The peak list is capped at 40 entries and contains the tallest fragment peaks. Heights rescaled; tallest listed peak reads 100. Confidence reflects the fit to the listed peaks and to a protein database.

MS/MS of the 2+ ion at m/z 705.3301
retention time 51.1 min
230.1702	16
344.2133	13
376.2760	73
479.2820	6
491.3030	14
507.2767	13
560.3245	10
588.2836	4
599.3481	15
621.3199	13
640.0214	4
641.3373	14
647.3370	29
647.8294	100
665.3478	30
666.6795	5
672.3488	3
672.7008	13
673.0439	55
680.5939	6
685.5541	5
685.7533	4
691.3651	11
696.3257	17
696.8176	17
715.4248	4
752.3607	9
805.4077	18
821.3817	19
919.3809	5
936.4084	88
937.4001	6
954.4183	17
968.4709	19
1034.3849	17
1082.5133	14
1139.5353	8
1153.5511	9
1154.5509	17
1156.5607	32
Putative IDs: {"[+229.1629]-NYNMS[+79.9663]DK[+229.1629]": 0.99}
Molecular formula: C51[13C]8H95N12[15N]2O21PS
Calculated mass: 1408.6464 Da
Precursor error: -0.5 ppm
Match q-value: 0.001
Observed mass: 1408.646 Da
Assignments: 230.1702 [intact tag], 344.2133 [b1], 376.2760 [y1], 479.2820 [a2], 491.3030 [y2], 507.2767 [b2], 560.3245 [y3-H3PO4], 621.3199 [b3], 691.3651 [y4-H3PO4], 696.3257 [precursor-H2O^2], 696.8176 [precursor-NH3^2], 752.3607 [b4], 805.4077 [y5-H3PO4], 821.3817 [b5-H3PO4], 936.4084 [b6-H3PO4], 968.4709 [y6-H3PO4], 1034.3849 [b6]

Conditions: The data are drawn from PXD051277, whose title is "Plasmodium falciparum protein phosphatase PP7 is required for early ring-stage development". Species: Plasmodium falciparum 3D7. The sample: strain: 3D7 DiCre PP7-HA:loxP; material: schizonts (saponin-lysed parasite pellet); medium: RPMI 1640 with Albumax II in human erythrocytes; extract: SMOAC phosphopeptide enrichment, basic reversed-phase fractionation; tmt channels: vehicle (DMSO) vs rapamycin-induced PP7 disruption, 5 each; fraction: fraction 4. Cleaved with trypsin. Spectra were recorded on Orbitrap Eclipse using CID fragmentation.